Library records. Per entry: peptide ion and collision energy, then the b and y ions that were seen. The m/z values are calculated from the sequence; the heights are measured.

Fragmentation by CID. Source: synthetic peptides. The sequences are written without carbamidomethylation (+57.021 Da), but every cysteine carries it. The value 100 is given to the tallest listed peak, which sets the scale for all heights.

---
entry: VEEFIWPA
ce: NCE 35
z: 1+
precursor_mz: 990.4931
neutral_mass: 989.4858
productMz: [373.187, 486.271, 505.229, 618.313, 804.393, 901.445]
height: [5, 2, 1, 5, 100, 11]
assignment: ["y3", "y4", "b4", "b5", "b6", "b7"]

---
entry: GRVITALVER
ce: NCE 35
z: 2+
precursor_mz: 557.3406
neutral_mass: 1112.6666
productMz: [175.119, 214.130, 299.687, 304.162, 313.198, 356.229, 403.230, 405.763, 426.282, 450.779, 470.285, 516.314, 527.330, 528.830, 587.351, 598.367, 688.399, 711.451, 801.483, 810.520, 900.551, 939.562]
height: [41, 23, 1, 8, 7, 3, 12, 2, 7, 4, 2, 22, 13, 10, 37, 23, 93, 62, 69, 57, 83, 100]
assignment: ["y1", "b2", "b6^2", "y2", "b3", "b7^2", "y3", "b8^2", "b4", "y8^2", "b9^2", "y4", "b5", "y9^2", "y5", "b6", "y6", "b7", "y7", "b8", "y8", "b9"]

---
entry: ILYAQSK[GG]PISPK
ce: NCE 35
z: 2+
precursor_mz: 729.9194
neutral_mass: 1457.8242
productMz: [227.175, 244.166, 331.198, 390.239, 435.756, 444.282, 459.756, 461.276, 499.785, 535.304, 541.334, 564.824, 589.334, 608.340, 616.835, 656.867, 673.377, 676.366, 783.472, 870.504, 918.504, 998.563, 1015.557, 1069.600, 1128.641, 1215.673, 1232.663]
height: [6, 12, 25, 15, 1, 2, 1, 9, 7, 12, 100, 2, 12, 12, 74, 3, 23, 8, 28, 58, 44, 35, 1, 33, 21, 22, 14]
assignment: ["b2", "y2", "y3", "b3", "y7^2", "y4", "b7^2", "b4", "y8^2", "y9^2", "y5", "b9^2", "b5", "b10^2", "y10^2", "b11^2", "y11^2", "b6", "y6", "y7", "b7", "y8", "b8", "y9", "b9", "b10", "y10"]

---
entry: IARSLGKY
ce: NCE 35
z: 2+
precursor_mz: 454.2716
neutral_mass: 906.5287
productMz: [182.081, 185.128, 284.160, 310.176, 341.230, 362.211, 363.735, 367.198, 397.730, 428.262, 541.346, 567.314, 598.367, 723.415, 726.462, 794.452]
height: [20, 4, 4, 6, 6, 3, 95, 7, 10, 4, 44, 3, 100, 5, 52, 4]
assignment: ["y1", "b2", "y5^2", "y2", "b3", "y6^2", "b7^2", "y3", "y7^2", "b4", "b5", "y5", "b6", "y6", "b7", "y7"]

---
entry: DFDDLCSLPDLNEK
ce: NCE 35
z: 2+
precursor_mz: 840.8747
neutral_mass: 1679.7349
productMz: [378.130, 390.198, 493.157, 503.282, 606.241, 618.309, 709.827, 715.362, 766.271, 828.446, 853.303, 915.478, 966.387, 1075.509, 1188.593, 1291.551, 1303.620, 1405.594, 1418.647, 1534.637]
height: [2, 6, 4, 3, 11, 2, 1, 100, 11, 10, 3, 22, 42, 23, 4, 5, 2, 2, 1, 1]
assignment: ["b3", "y3", "b4", "y4", "b5", "y5", "y12^2", "y6", "b6", "y7", "b7", "y8", "b8", "y9", "y10", "b11", "y11", "b12", "y12", "b13"]

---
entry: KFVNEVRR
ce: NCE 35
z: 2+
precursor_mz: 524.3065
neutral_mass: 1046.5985
productMz: [175.119, 276.171, 280.169, 309.666, 331.220, 337.191, 359.200, 375.239, 386.725, 430.288, 437.251, 460.259, 489.282, 559.331, 618.325, 673.374, 717.393, 772.442, 873.494, 919.511]
height: [51, 13, 2, 2, 6, 5, 2, 10, 34, 40, 14, 100, 10, 17, 25, 22, 11, 24, 84, 10]
assignment: ["y1", "b2", "y4^2", "b5^2", "y2", "y5^2", "b6^2", "b3", "y6^2", "y3", "b7^2", "y7^2", "b4", "y4", "b5", "y5", "b6", "y6", "b7", "y7"]

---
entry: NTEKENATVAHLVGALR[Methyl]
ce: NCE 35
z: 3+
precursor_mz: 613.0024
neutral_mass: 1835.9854
productMz: [189.135, 216.098, 237.121, 265.176, 302.219, 321.719, 345.140, 358.664, 373.256, 390.248, 394.183, 425.767, 430.277, 444.707, 473.235, 475.301, 494.241, 525.825, 529.346, 561.343, 598.289, 602.278, 618.365, 642.430, 654.831, 682.886, 704.365, 716.321, 732.876, 746.933, 768.394, 779.489, 787.358, 811.455, 824.936, 850.526, 861.979, 888.406, 949.594, 987.474, 1050.642, 1058.511]
height: [4, 7, 2, 3, 3, 3, 5, 1, 6, 28, 4, 20, 50, 3, 10, 9, 4, 11, 100, 4, 55, 4, 5, 62, 36, 34, 26, 4, 4, 43, 7, 32, 13, 23, 8, 18, 4, 4, 5, 6, 2, 18]
assignment: ["y1", "b2", "b4^2", "y5^2", "y2", "y6^2", "b3", "b6^2", "y3", "y7^2", "b7^2", "y8^2", "y4", "b8^2", "b4", "y9^2", "b9^2", "y10^2", "y5", "y11^2", "b11^2", "b5", "y12^2", "y6", "b12^2", "y13^2", "b13^2", "b6", "b14^2", "y14^2", "b15^2", "y7", "b7", "y15^2", "b16^2", "y8", "y16^2", "b8", "y9", "b9", "y10", "b10"]

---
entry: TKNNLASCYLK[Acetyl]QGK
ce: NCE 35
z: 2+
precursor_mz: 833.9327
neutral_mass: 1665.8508
productMz: [332.193, 344.193, 365.198, 458.236, 469.742, 502.298, 526.745, 548.776, 571.320, 583.287, 605.318, 615.382, 642.357, 662.340, 719.361, 729.389, 732.369, 760.880, 778.446, 783.409, 889.420, 938.476, 1025.508, 1052.483, 1096.546, 1165.567, 1209.630, 1323.673, 1335.673, 1437.715, 1463.731, 1520.753]
height: [10, 4, 1, 6, 3, 25, 3, 2, 12, 1, 2, 19, 23, 4, 3, 6, 3, 6, 19, 9, 3, 22, 95, 5, 100, 20, 18, 16, 23, 42, 14, 21]
assignment: ["y3", "b3", "b7^2", "b4", "y7^2", "y4", "b9^2", "y9^2", "b5", "b10^2", "y10^2", "y5", "b6", "y11^2", "y12^2", "b7", "b12^2", "b13^2", "y6", "y13^2", "b8", "y7", "y8", "b9", "y9", "b10", "y10", "y11", "b11", "y12", "b12", "b13"]

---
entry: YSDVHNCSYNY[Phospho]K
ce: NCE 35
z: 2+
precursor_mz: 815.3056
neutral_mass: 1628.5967
productMz: [366.130, 390.142, 465.198, 482.185, 504.185, 514.681, 583.210, 602.257, 620.738, 632.744, 667.249, 690.258, 716.300, 733.774, 742.253, 754.281, 876.331, 914.311, 963.362, 1028.354, 1126.426, 1165.413, 1240.469, 1264.482, 1379.509, 1466.541, 1483.498]
height: [13, 16, 6, 2, 15, 1, 38, 42, 4, 86, 12, 46, 25, 32, 16, 37, 14, 21, 7, 100, 14, 66, 15, 10, 1, 2, 10]
assignment: ["b3", "y2", "b4", "b8^2", "y3", "y7^2", "y8^2", "b5", "b10^2", "y9^2", "y4", "y10^2", "b6", "y11^2", "b11^2", "y5", "b7", "y6", "b8", "y7", "b9", "y8", "b10", "y9", "y10", "y11", "b11"]

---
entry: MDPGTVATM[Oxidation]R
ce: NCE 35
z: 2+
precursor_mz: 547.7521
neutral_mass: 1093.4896
productMz: [247.075, 423.202, 424.718, 482.232, 494.239, 502.197, 593.308, 601.265, 672.302, 848.429]
height: [2, 2, 100, 2, 5, 2, 3, 4, 2, 7]
assignment: ["b2", "y3", "y8^2", "y9^2", "y4", "b5", "y5", "b6", "b7", "y8"]

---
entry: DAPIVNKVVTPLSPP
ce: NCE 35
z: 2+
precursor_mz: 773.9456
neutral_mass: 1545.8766
productMz: [284.124, 300.155, 397.208, 496.277, 510.292, 519.303, 567.830, 610.320, 611.340, 624.372, 632.387, 667.888, 680.914, 710.408, 716.414, 738.414, 809.477, 837.483, 936.551, 937.572, 1037.599, 1051.615, 1150.683, 1247.736, 1334.768, 1431.821]
height: [1, 13, 3, 3, 78, 2, 1, 4, 67, 3, 4, 12, 22, 10, 57, 15, 7, 8, 69, 39, 100, 4, 2, 20, 87, 1]
assignment: ["b3", "y3", "b4", "b5", "y5", "b10^2", "b11^2", "b6", "y6", "b12^2", "y12^2", "b13^2", "y13^2", "y7", "b14^2", "b7", "y8", "b8", "b9", "y9", "b10", "y10", "y11", "b12", "b13", "b14"]

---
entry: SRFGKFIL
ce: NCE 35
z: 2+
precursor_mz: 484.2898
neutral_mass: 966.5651
productMz: [244.140, 245.186, 260.678, 288.666, 289.189, 362.200, 391.209, 392.254, 418.742, 448.230, 520.349, 576.325, 577.371, 723.394, 724.439, 836.478]
height: [5, 8, 11, 3, 2, 12, 2, 2, 100, 5, 2, 39, 12, 17, 8, 2]
assignment: ["b2", "y2", "y4^2", "b5^2", "y5^2", "b6^2", "b3", "y3", "b7^2", "b4", "y4", "b5", "y5", "b6", "y6", "b7"]

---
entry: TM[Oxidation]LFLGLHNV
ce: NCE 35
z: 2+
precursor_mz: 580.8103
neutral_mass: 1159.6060
productMz: [232.129, 249.090, 362.174, 369.188, 456.769, 465.249, 482.272, 509.243, 522.271, 530.286, 539.294, 622.327, 652.378, 679.348, 792.432, 799.446, 912.530, 929.491]
height: [7, 40, 36, 46, 2, 5, 15, 34, 31, 6, 93, 28, 72, 5, 23, 65, 100, 12]
assignment: ["y2", "b2", "b3", "y3", "y8^2", "b8^2", "y4", "b4", "b9^2", "y9^2", "y5", "b5", "y6", "b6", "b7", "y7", "y8", "b8"]